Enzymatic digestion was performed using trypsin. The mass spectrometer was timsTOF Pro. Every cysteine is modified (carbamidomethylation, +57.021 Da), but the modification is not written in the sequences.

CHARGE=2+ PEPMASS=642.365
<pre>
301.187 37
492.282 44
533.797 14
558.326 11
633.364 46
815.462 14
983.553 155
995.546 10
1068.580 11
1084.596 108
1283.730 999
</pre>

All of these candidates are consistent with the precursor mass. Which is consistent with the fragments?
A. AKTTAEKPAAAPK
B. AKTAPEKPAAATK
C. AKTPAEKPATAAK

(C)

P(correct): 0.99
Peak identities:
  558.326 y6+
  815.462 y8+
  983.553 y10+
  492.282 y10++
  1084.596 y11+
  301.187 b3+
  995.546 b10+
  533.797 b11++
  633.364 precursor-H2O++
  1283.730 precursor+